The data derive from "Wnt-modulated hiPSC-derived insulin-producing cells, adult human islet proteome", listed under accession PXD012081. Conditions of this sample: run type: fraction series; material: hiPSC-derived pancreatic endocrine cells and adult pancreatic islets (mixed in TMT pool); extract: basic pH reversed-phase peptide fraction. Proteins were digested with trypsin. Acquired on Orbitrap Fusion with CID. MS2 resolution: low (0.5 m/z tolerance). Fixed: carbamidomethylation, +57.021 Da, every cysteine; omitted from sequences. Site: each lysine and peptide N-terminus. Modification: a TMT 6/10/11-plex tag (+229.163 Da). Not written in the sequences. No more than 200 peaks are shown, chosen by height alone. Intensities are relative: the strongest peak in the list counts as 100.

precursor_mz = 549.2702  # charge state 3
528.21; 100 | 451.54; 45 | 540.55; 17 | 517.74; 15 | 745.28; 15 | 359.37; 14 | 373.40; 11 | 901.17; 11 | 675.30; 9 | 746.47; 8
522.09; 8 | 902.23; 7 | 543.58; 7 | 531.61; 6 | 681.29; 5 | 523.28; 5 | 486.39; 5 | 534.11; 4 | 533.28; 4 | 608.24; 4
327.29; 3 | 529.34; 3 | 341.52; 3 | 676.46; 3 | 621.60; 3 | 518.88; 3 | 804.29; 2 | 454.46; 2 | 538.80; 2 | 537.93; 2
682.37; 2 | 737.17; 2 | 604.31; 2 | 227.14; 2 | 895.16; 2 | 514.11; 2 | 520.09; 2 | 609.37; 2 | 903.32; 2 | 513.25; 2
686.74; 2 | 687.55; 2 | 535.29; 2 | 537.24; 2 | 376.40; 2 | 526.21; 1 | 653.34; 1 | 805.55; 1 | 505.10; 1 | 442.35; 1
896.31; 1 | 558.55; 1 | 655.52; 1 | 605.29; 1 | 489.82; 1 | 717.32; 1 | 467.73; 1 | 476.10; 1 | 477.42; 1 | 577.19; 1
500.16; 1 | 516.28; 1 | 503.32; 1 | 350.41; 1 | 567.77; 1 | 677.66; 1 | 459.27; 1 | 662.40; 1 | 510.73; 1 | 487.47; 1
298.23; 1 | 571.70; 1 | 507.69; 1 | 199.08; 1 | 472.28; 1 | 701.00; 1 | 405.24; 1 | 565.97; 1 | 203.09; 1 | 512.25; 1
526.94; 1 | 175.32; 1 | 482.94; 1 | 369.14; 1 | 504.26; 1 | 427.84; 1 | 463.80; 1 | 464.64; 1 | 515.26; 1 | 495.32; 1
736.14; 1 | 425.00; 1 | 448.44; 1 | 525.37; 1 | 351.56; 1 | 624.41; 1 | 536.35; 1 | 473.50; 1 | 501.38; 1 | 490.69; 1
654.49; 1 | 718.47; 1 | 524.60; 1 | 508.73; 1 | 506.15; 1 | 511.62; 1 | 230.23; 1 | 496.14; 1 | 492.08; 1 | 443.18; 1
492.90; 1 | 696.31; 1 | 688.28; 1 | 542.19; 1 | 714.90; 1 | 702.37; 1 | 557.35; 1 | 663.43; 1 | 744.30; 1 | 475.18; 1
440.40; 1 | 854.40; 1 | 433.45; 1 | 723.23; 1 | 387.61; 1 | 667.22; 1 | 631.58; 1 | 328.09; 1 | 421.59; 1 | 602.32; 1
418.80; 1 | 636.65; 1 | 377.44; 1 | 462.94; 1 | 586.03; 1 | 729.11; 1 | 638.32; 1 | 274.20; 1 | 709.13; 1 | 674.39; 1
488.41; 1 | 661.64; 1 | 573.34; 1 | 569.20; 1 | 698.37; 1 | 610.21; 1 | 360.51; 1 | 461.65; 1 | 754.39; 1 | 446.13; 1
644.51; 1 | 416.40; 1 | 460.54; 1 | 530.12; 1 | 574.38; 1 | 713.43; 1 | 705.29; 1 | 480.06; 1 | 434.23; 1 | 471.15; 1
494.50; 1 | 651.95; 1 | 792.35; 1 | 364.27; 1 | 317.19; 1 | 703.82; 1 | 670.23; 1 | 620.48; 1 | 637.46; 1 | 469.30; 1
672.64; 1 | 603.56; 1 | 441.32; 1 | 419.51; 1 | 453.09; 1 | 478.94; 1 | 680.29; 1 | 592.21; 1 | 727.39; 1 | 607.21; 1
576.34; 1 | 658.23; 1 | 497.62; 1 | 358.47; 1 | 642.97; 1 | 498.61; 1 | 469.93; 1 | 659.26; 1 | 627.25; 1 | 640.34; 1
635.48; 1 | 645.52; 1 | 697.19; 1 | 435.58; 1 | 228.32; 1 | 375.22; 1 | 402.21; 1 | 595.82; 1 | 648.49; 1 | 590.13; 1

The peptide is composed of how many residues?
A total of 13 residues.

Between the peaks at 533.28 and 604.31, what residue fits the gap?
Gap 71.03: alanine (A), residue mass 71.04.

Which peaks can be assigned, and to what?
y4+: 533.28
y5+ +A: 604.31
y6+ +A: 675.30
y7+ +E: 804.29
y8++ +P: 451.54
b4+: 608.24
b5+ +H: 745.28
b5++: 373.40
b7++ +PE: 486.39
b4+ iso1: 609.37
y6+ iso1: 676.46
b5+ iso1: 746.47

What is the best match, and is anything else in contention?
SM(ox)SGHPEAAQMVR (prob. 0.98)

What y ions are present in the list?
y4, y5, y6, y7 and y8.

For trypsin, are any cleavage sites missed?
Missed cleavages: none.

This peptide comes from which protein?
Cytoskeleton-associated protein 5 (CKAP5, Q14008), residues 1469 to 1481.

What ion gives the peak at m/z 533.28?
m/z: 533.28 | Ion: y4+ | Description: the last 4 residues (QMVR), charge 1+